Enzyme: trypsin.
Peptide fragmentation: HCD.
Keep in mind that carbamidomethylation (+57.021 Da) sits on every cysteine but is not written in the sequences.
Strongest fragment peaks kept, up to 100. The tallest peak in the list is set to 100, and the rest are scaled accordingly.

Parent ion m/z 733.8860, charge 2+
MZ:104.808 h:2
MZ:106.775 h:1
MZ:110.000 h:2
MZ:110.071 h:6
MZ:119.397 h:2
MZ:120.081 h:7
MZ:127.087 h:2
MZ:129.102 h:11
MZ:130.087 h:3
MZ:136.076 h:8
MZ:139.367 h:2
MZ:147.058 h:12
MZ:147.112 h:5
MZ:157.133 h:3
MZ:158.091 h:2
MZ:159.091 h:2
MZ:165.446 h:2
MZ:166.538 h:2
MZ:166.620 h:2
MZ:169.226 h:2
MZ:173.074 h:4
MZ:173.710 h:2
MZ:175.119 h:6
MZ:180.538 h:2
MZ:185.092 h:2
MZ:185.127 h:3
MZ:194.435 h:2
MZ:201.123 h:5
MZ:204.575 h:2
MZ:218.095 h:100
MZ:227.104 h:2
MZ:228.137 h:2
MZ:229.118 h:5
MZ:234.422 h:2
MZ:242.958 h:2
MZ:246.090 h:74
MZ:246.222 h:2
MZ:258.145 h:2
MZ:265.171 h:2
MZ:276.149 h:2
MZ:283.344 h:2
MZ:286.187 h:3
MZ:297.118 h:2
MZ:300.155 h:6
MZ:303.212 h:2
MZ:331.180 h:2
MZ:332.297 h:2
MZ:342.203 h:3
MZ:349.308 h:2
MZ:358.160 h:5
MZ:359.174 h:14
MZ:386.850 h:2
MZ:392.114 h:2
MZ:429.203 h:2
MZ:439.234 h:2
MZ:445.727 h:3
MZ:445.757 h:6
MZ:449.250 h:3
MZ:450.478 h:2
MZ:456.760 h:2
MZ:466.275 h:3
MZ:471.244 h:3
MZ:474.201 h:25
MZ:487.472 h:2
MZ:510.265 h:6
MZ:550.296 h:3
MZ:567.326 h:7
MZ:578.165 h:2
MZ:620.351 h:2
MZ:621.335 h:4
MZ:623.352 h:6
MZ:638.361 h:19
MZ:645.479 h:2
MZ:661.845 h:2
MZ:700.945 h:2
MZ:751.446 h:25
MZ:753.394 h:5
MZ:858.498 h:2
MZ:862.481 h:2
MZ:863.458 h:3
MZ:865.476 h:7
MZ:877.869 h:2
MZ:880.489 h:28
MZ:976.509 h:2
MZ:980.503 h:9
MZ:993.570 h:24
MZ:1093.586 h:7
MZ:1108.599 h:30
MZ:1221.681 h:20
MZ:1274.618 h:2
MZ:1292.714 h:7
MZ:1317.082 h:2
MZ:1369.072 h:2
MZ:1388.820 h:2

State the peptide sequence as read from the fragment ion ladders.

The precursor sits at m/z 733.8860 with charge 2+, so the neutral mass is 1465.757 Da.

Starting from water plus a proton (19.018), the y series reads from the C-terminus:
y1 147.112: +128.094 = K
y2 303.212: +156.100 = R
y3 466.275: +163.063 = Y
y4 567.326: +101.051 = T
y5 638.361: +71.035 = A
y6 751.446: +113.085 = L/I
y7 880.489: +129.043 = E
y8 993.570: +113.081 = L/I
y9 1108.599: +115.029 = D
y10 1221.681: +113.082 = L/I
y11 1292.714: +71.033 = A
From the final y ion to the full peptide (MH+): 174.05 = tentatively S + S

The b ladder begins at 1.007 (a proton) and is read from the N-terminus:
b2 246.090: +245.083 = possibly M + N (order not shown)
b3 359.174: +113.084 = L/I
b4 474.201: +115.027 = D

The steps fix <gap 174.05>ALDLELATYRK, where a mass stands for residues that they leave open. Each L may be isoleucine.

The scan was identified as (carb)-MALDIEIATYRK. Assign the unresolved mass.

(carb)-M weighs 174.046, for the gap of 174.05.
Total: 1465.760 Da calculated, 1465.757 Da from the precursor.

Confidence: firm, 99%
Fragment matches:
m/z 129.10: y1-18
m/z 130.09: y1-17
m/z 136.08: Imm-Y
m/z 147.06: a1
m/z 147.11: y1
m/z 157.13: internal AL-28
m/z 185.13: internal AL
m/z 201.12: internal LD-28
m/z 218.10: a2
m/z 229.12: internal LD
m/z 246.09: b2
m/z 286.19: y2-17
m/z 300.16: internal ALD
m/z 303.21: y2
m/z 331.18: a3
m/z 342.20: internal LDI
m/z 358.16: internal DIE
m/z 359.17: b3
m/z 449.25: y3-17
m/z 466.28: y3
m/z 471.24: internal LDIE
m/z 474.20: b4
m/z 550.30: y4-17
m/z 567.33: y4
m/z 620.35: y5-18
m/z 621.34: y5-17
m/z 638.36: y5
m/z 751.45: y6
m/z 862.48: y7-18
m/z 863.46: y7-17
m/z 880.49: y7
m/z 993.57: y8
m/z 1108.60: y9
m/z 1221.68: y10
m/z 1292.71: y11